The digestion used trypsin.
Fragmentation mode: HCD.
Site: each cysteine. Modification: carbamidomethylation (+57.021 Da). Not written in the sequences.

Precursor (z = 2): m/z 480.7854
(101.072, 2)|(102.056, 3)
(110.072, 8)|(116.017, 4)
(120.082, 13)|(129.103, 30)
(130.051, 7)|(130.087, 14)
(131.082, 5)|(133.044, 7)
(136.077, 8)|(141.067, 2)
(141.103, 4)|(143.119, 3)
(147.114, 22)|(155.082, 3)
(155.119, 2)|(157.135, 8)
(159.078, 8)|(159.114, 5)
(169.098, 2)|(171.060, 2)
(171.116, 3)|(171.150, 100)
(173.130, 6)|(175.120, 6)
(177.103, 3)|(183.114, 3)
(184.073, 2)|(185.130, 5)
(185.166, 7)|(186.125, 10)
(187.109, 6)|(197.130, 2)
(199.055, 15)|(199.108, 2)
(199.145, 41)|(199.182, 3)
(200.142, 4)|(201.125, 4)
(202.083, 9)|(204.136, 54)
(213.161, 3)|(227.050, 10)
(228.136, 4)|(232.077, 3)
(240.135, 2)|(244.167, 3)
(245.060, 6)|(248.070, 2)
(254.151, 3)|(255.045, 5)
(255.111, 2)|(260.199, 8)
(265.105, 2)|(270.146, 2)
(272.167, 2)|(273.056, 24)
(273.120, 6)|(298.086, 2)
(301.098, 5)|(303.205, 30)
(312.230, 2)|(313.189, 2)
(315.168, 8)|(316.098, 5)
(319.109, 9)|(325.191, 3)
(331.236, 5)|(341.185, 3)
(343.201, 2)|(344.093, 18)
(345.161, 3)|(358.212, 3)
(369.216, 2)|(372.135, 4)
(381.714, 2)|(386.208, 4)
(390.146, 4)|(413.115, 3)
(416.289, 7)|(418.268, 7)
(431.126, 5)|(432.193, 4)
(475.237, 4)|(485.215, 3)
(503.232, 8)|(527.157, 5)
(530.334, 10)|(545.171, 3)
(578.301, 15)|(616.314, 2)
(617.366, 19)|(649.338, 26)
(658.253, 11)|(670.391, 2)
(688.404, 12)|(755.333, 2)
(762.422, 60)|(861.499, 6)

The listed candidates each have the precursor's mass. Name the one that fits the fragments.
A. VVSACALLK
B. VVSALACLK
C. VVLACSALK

Result: C, VVLACSALK. b and y ion matches: 6 for A, 6 for B and 11 for C.

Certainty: 99%
Annotated peaks:
  147.114 y1
  260.199 y2
  331.236 y3
  418.268 y4
  578.301 y5
  649.338 y6
  762.422 y7
  381.714 y7(2+)
  861.499 y8
  199.145 b2
  312.230 b3
  129.103 y1-H2O
  130.087 y1-NH3
  201.125 y4-NH3(2+)
  171.150 a2
  301.098 int(ACS-H2O)
  319.109 int(ACS)
  345.161 int(LAC)
  390.146 int(ACSA)
  432.193 int(LACS)
  133.044 imm. C(cam)